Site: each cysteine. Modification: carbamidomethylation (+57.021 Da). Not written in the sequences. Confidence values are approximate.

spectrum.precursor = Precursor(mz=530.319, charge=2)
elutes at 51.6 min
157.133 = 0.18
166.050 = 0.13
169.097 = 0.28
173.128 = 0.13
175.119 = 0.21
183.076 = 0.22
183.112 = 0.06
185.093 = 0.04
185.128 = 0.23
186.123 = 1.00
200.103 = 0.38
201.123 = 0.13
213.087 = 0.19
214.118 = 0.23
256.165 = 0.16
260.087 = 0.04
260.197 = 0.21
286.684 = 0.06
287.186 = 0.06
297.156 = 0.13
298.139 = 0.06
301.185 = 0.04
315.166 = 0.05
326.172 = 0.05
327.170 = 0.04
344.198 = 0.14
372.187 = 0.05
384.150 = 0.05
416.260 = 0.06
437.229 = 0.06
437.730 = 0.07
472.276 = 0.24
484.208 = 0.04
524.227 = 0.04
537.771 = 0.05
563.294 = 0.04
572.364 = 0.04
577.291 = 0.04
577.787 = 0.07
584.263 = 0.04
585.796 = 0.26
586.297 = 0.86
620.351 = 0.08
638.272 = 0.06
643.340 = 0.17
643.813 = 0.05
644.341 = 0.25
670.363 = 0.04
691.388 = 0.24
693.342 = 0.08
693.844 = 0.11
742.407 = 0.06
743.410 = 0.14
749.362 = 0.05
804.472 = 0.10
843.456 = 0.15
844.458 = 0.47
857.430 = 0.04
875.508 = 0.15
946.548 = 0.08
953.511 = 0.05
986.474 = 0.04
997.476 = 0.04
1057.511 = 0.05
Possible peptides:
1. IAAIAYRPGK - 0.90
Mods: none
Backbone bonds with an ion: 6 of 9
Protein match: Phosphatidylserine decarboxylase proenzyme (psd, Q5LKT7)
Taxon: Ruegeria pomeroyi
Precursor neutral mass: 1058.623 Da
Order not fixed by the main ion series: Y6-R7, P8-K10
Fragment matches: 186.123 = y(2)-H2O+, 691.388 = y(6)+, 185.128 = b(2)+, 157.133 = a(2)+, 256.165 = b(3)+, 875.508 = y(8)+, 804.472 = y(7)+, 620.351 = y(5)+, 946.548 = y(9)+, 301.185 = y(3)+
Likely also present: NVTVGNPDIK (2+), giving 214.118 = b(2)+, 260.197 = y(2)+, 315.166 = b(3)+, 472.276 = y(4)+, 643.340 = y(6)+, 742.407 = y(7)+, 843.456 = y(8)+

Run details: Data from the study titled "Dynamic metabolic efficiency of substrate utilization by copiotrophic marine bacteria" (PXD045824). Species in the dataset: Alteromonas macleodii and Ruegeria pomeroyi DSS-3. The sample: strain: DSS-3; material: cells; medium: acetate. The proteins were cleaved with trypsin. Which instrument? Orbitrap Fusion.